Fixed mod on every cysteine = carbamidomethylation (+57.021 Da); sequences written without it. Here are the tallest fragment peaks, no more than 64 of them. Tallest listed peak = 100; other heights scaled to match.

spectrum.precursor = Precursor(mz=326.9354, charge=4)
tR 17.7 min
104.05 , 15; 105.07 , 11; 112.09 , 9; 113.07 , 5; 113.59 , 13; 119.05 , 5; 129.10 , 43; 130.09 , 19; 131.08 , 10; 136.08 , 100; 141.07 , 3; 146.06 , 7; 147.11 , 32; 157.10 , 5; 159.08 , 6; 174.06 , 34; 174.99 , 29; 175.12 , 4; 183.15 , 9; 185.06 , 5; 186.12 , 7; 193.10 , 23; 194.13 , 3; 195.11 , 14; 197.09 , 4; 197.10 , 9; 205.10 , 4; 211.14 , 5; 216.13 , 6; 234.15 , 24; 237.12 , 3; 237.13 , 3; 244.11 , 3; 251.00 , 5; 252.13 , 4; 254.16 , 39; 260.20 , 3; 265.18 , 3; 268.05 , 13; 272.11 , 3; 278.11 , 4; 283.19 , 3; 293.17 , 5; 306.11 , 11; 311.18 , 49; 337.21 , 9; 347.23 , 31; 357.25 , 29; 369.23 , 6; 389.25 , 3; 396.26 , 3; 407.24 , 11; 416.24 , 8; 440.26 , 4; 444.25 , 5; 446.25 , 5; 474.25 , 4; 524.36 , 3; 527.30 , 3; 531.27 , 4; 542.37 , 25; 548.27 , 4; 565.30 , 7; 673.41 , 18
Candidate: RPGYGTMGKPIK (confidence 99%)
Molecular formula: C58H97N17O15S
Explained intensity: 61%
Bond coverage: 9 of 11
From protein: Protein argonaute-3 (AGO3, Q9H9G7)
Protein positions: 20-31
Organism: Homo sapiens
Precursor neutral mass: 1303.712 Da
Residues whose order the peaks leave open: R1-P2, G8-K9
Labelled peaks: {"y1 +K": 147.11, "y2 +I": 260.20, "y3 +P": 357.25, "y5 +GK": 542.37, "y6 +M": 673.41, "y6 2+": 337.21, "y8 2+ +GT": 416.24, "b2 +RP": 254.16, "b3 +G": 311.18, "b4 +Y": 474.25, "b5 +G": 531.27, "y1-H2O": 129.10, "y1-NH3": 130.09, "y8-H2O 2+": 407.24, "b2-NH3": 237.13, "b3-H2O": 293.17, "a3": 283.19, "a4": 446.25, "internal GT-CO": 131.08, "internal GT-H2O": 141.07, "internal GT": 159.08, "internal PI-CO": 183.15, "internal GK": 186.12, "internal PI": 211.14, "internal GYG": 278.11, "internal GKPI": 396.26, "immonium M": 104.05, "immonium R-NH3": 112.09, "immonium Y": 136.08}

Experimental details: Species sampled: Homo sapiens. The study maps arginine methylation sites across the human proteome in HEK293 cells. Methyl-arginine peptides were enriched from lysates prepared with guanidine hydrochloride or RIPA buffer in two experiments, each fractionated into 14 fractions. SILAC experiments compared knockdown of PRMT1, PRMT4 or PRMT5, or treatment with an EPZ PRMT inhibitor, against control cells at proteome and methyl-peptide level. Recorded for this sample: strain: HEK293; material: cells; fraction: 09. The digest was prepared with trypsin. Fragmentation used: HCD.